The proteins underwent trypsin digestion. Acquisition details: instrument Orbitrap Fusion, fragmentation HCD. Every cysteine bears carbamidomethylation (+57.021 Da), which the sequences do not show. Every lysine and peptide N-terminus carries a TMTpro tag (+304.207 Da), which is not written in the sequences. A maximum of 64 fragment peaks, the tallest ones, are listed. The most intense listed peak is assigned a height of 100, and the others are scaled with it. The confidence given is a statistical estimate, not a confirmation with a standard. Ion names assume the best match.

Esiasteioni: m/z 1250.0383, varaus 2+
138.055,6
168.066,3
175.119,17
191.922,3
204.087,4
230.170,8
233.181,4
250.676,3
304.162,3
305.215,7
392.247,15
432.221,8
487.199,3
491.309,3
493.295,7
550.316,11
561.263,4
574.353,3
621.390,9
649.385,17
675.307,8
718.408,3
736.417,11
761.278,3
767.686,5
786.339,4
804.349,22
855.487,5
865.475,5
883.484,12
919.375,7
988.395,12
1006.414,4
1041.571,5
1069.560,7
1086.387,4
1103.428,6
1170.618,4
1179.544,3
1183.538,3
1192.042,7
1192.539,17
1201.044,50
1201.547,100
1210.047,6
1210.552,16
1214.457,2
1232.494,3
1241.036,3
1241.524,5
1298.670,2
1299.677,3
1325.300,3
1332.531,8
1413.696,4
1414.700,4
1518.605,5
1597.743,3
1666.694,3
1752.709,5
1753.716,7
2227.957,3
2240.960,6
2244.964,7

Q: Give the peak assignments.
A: [(175.119, "y1+"), (304.162, "y2+"), (432.221, "y3+"), (561.263, "y4+"), (675.307, "y5+"), (804.349, "y6+"), (919.375, "y7+"), (392.247, "b1+"), (493.295, "b2+"), (550.316, "b3+"), (649.385, "b4+"), (736.417, "b5+"), (883.484, "b6+"), (1069.560, "b7+"), (1170.618, "b8+"), (1298.670, "b9+"), (1413.696, "b10+"), (786.339, "y6-H2O+"), (988.395, "y8-H3PO4+"), (1103.428, "y9-H3PO4+"), (1332.531, "y11-H3PO4+"), (1518.605, "y12-H3PO4+"), (1752.709, "y14-H3PO4+"), (718.408, "b5-H2O+"), (865.475, "b6-H2O+"), (1597.743, "b12-H3PO4+"), (621.390, "a4+"), (855.487, "a6+"), (1041.571, "a7+"), (1201.044, "prec-H3PO4++"), (1241.036, "prec-H2O++"), (1241.524, "prec-NH3++"), (305.215, "whole tag"), (1201.547, "prec-H3PO4++ isotope"), (1299.677, "b9+ isotope"), (1414.700, "b10+ isotope"), (1753.716, "y14-H3PO4+ isotope")]

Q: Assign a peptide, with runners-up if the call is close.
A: STGVSFWTQDS(ph)DENEQER (0.99)